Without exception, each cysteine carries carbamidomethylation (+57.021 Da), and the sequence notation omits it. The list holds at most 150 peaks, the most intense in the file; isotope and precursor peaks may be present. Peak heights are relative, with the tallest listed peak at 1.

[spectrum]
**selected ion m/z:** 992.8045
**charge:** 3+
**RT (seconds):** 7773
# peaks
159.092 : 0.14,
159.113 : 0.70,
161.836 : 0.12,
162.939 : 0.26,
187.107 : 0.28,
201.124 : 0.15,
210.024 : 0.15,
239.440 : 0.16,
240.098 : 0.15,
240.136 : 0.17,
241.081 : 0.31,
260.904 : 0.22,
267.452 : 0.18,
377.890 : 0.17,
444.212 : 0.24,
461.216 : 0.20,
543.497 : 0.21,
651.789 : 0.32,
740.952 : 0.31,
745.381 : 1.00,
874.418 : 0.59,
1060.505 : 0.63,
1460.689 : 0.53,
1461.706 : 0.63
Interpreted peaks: 159.092 [imm. W], 159.113 [a2], 187.107 [b2], 201.124 [int(SL)], 444.212 [b4], 745.381 [y6], 874.418 [y7], 1060.505 [y8], 1460.689 [y12]
Proposed peptides: {"SVQEELDSLEEEKASELWEAQEELR": "90%"}
Modifications: none
Chemical formula: C126H198N32O51
Share of listed intensity explained: 54%
Backbone bonds with an ion: 6 of 24
Measured neutral mass: 2975.392 Da

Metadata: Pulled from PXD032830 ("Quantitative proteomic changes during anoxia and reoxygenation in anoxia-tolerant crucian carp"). The digestion used trypsin. Source instrument: Q Exactive.